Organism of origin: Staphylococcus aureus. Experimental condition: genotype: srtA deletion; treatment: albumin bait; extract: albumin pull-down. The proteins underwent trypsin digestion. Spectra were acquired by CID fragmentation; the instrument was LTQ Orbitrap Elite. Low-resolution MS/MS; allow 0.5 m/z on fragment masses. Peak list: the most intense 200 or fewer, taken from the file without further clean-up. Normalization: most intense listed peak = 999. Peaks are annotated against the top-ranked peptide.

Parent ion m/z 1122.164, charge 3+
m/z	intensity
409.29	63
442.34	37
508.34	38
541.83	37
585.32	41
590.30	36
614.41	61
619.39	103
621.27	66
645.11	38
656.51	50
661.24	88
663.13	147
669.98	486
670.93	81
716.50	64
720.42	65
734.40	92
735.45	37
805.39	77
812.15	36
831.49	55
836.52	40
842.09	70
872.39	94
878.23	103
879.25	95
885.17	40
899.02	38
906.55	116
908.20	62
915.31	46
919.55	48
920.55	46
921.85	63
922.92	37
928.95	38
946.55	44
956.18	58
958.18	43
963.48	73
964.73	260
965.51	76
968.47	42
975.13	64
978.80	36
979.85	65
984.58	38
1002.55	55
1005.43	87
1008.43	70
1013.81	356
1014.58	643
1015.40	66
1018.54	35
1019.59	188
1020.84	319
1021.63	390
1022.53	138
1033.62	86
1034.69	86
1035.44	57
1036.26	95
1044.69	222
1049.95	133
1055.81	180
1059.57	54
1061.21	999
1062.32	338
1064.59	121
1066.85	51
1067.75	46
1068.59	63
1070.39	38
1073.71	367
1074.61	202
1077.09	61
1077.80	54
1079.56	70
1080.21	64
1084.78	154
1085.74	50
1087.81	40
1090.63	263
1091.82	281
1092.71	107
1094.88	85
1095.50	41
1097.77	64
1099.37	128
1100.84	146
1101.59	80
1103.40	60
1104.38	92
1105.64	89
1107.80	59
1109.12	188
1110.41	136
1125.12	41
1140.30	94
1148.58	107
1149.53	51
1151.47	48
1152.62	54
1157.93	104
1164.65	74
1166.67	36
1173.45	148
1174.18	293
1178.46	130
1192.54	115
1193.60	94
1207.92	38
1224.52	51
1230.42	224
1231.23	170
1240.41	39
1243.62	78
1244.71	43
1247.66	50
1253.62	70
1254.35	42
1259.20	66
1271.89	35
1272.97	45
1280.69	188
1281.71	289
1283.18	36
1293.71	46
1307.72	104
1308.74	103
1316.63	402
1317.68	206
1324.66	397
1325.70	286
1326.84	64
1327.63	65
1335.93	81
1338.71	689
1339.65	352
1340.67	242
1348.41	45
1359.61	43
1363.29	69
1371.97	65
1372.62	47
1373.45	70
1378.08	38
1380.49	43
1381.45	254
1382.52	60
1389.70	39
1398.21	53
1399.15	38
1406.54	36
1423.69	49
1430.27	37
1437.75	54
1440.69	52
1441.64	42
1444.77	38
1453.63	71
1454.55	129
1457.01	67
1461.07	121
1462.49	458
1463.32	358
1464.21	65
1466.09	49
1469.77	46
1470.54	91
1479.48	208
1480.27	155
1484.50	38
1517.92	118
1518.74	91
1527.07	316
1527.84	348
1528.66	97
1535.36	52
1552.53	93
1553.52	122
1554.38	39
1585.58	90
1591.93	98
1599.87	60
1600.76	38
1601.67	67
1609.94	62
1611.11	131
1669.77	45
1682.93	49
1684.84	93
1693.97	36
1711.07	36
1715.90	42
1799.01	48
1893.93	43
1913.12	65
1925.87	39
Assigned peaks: 1061.21 y26+++ or b18-NH3++; 1462.49 y24++; 1324.66 y11; 1073.71 b27+++; 1020.84 b17++; 1527.07 y25++; 1325.70 y11 isotope; 1090.63 y9; 964.73 y16++; 1230.42 y20++; 1044.69 y17++; 1019.59 b9 or y8; 1280.69 y21++; 1109.12 y18++; 1084.78 y27+++; 1173.45 y19++ or b20++; 906.55 b8; 1148.58 b10; 1552.53 b26++; 734.40 b6; 805.39 b7; 409.29 y3; 1437.75 b12; 1149.53 b10 isotope; 1925.87 b16; 508.34 y4; 735.45 b6 isotope; 442.34 b4
Assignment: LAKEYEATLEEC[+57.0215]C[+71.0371]AKDDPHAC[+57.0215]YSTVFDK (confidence 70%)
Observed mass: 3363.470 Da